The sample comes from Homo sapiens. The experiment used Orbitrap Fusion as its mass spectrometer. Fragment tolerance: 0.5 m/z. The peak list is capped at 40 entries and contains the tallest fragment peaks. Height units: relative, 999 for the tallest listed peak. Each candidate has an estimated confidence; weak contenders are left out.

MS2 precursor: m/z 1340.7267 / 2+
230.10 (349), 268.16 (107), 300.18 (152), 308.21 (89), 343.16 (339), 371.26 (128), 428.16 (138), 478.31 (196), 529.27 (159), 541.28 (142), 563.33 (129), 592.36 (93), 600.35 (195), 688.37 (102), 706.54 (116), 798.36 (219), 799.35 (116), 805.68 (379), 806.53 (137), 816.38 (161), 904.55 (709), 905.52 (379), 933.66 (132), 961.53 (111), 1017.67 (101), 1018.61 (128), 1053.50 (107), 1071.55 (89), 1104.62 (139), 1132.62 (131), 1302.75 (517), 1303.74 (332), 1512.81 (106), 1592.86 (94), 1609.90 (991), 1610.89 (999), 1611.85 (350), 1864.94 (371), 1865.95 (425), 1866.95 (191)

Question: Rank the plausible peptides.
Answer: TQLWASEPGTPPLPTSLPSQNPILK[+8.0142] (confidence 99%)

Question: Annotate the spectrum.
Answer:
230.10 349 b2
268.16 107 y2
300.18 152 ?
308.21 89 ?
343.16 339 b3
371.26 128 ?
428.16 138 ?
478.31 196 y4
529.27 159 b4
541.28 142 ?
563.33 129 ?
592.36 93 y5
600.35 195 b5
688.37 102 ?
706.54 116 ?
798.36 219 b7-H2O
799.35 116 ?
805.68 379 y15^2
806.53 137 ?
816.38 161 b7
904.55 709 y8
905.52 379 y8 isotope
933.66 132 ?
961.53 111 ?
1017.67 101 y9
1018.61 128 ?
1053.50 107 b10-H2O
1071.55 89 b10
1104.62 139 y10
1132.62 131 ?
1302.75 517 y12
1303.74 332 y12 isotope
1512.81 106 y14
1592.86 94 y15-NH3
1609.90 991 y15
1610.89 999 y15 isotope
1611.85 350 ?
1864.94 371 y18
1865.95 425 y18 isotope
1866.95 191 ?

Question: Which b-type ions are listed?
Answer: b2, b3, b4, b5, b7 and b10.

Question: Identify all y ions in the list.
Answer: y2, y4, y5, y8, y9, y10, y12, y14, y15 and y18.

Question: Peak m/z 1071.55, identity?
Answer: m/z 1071.55 is b10: the first 10 residues (TQLWASEPGT), charge 1+.